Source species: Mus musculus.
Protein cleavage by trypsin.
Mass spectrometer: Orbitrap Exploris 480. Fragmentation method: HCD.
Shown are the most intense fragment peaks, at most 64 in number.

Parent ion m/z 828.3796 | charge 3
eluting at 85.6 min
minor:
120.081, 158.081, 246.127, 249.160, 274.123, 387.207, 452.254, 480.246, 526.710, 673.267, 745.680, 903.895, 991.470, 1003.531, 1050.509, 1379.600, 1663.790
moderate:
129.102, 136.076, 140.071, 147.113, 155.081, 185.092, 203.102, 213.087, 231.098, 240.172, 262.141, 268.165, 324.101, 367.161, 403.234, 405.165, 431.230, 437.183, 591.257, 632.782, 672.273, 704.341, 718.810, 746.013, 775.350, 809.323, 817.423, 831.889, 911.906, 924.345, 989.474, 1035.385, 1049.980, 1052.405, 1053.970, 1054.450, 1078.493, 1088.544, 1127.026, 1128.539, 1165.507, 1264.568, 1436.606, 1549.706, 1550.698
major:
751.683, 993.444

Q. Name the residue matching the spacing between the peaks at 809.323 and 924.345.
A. The peaks are 115.022 apart, matching aspartate (D) with residue mass 115.027.

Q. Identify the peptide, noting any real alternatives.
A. ETPGLYC(cam)LLGDVLQDHSC(cam)YDK [firm, 99%]

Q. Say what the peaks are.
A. 147.113: y1+; 262.141: y2+; 672.273: y5+; 809.323: y6+; 405.165: y6++; 924.345: y7+; 1052.405: y8+; 526.710: y8++; 1165.507: y9+; 1264.568: y10+; 632.782: y10++; 1379.600: y11+; 1436.606: y12+; 718.810: y12++; 1549.706: y13+; 775.350: y13++; 831.889: y14++; 911.906: y15++; 993.444: y16++; 1049.980: y17++; 1078.493: y18++; 1127.026: y19++; 751.683: y19+++; 231.098: b2+; 129.102: y1-H2O+; 1035.385: y8-NH3+; 213.087: b2-H2O+; 367.161: b4-H2O+; 480.246: b5-H2O+; 203.102: a2+; 155.081: int PG; 246.127: int C(cam)L-CO; 268.165: int PGL; 274.123: int C(cam)L; 324.101: int YC(cam); 387.207: int C(cam)LL; 431.230: int PGLY; 437.183: int LYC(cam); 591.257: int PGLYC(cam); 704.341: int PGLYC(cam)L; 136.076: imm(Y); 1550.698: y13+ isotope